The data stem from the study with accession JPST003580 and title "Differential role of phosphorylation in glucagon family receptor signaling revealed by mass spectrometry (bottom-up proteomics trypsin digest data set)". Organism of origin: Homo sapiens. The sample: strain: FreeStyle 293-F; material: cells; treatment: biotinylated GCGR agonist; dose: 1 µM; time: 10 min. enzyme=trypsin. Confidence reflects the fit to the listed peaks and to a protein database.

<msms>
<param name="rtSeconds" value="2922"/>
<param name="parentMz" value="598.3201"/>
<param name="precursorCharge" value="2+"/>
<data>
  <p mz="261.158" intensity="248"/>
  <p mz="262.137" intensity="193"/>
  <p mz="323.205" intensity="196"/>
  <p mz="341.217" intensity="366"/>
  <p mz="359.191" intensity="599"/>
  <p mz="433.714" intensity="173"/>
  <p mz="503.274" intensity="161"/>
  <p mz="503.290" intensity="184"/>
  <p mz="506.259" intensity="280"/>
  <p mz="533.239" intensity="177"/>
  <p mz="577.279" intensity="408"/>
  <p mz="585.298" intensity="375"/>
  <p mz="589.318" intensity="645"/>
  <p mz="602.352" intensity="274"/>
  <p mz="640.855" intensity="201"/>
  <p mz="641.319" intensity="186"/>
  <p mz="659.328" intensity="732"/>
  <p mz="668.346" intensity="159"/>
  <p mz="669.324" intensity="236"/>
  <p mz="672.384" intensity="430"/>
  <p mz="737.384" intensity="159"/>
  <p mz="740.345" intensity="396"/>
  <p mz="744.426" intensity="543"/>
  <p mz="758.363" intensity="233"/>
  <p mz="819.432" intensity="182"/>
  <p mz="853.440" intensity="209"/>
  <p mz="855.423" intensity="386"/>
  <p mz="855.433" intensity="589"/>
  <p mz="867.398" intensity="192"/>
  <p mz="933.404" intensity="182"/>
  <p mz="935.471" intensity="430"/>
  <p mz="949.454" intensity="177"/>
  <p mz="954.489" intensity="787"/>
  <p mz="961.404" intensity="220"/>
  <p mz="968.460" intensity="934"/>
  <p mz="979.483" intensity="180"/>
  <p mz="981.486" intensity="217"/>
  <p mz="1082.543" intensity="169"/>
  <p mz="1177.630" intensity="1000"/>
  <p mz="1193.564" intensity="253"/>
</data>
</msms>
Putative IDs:
1. QLVVSYFPDK (99%)
Modifications: none
Formula: C57H86N12O16
Calculated monoisotopic mass: 1194.6285 Da
Precursor mass error: -2.4 ppm
Backbone bonds with an ion: 6 of 9
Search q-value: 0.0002
Source protein: Transmembrane protein 41A (TMEM41A, Q96HV5)
Location: 129-138
Measured neutral mass: 1194.626 Da
Residues the ladder does not order: Q1-L2, V4-S5, D9-K10
Assignments:
- 262.137: y2
- 323.205: b3-H2O
- 341.217: b3
- 359.191: y3
- 506.259: y4
- 589.318: precursor-H2O++
- 669.324: y5
- 819.432: b7-H2O
- 855.423: y7
- 954.489: y8